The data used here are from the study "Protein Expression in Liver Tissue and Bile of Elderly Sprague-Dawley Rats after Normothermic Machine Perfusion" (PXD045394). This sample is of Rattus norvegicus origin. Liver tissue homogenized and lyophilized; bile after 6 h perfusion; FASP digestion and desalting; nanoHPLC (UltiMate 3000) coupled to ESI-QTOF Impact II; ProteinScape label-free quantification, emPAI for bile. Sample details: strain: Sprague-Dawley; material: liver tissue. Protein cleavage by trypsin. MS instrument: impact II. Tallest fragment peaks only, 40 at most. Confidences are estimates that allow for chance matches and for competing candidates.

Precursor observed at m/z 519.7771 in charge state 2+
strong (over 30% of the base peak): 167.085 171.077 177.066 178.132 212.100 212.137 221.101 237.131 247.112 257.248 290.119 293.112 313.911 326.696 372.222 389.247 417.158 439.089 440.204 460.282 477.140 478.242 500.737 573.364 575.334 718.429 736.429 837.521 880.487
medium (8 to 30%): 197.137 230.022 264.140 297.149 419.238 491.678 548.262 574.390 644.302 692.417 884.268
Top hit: SAGSYIATIR, secure, 99%
Precursor error: -10.5 ppm
Intensity explained: 26%
Backbone bonds with an ion: 5 of 9
Source protein: Proteasome subunit beta type-8 (Psmb8, P28064)
Protein positions: 93-102
Precursor neutral mass: 1037.540 Da
Peptide ends: one end was not made by the enzyme
Stretches of unproven order: S1-A2, G3-S4, T8-R10
Assignments:
880.487	y8
460.282	y4
573.364	y5
372.222	y3-NH3
736.429	y6
389.247	y3
718.429	y6-H2O